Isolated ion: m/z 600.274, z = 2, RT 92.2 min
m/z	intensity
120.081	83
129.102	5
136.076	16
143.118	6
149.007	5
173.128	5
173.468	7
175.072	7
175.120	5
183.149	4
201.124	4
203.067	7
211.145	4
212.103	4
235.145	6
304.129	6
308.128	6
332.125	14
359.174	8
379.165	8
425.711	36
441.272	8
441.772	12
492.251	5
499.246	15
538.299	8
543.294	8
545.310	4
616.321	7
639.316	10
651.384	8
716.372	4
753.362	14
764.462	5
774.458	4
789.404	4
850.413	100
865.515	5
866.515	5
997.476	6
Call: DSFPNFLAC[Carboxymethyl]K
Estimated confidence: almost certain
Other contenders: none close
Intensity explained: 70%
Cleavages seen: 7 of 9
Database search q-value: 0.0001
Source protein: NADH dehydrogenase [ubiquinone] 1 beta subcomplex subunit 7 (NDUFB7, F1SCH1)
Protein positions: 72-81
Fragment matches:
F immonium: 120.08
y1-H2O: 129.10
a2: 175.07
b2: 203.07
int PN: 212.10
y2: 308.13
b3-H2O: 332.13
int FPN: 359.17
y3: 379.17
y7^2: 425.71
y4: 492.25
y8^2: 499.25
int PNFLA: 543.29
y5: 639.32
y6: 753.36
y7: 850.41
y8: 997.48

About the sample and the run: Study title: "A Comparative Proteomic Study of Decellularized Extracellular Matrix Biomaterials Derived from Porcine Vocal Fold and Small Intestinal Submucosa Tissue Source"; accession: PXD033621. The sample material stems from Sus scrofa. The sample: material: vocal fold; treatment: native (not decellularized). Proteolysis: trypsin. Note that the instrument was Orbitrap Fusion.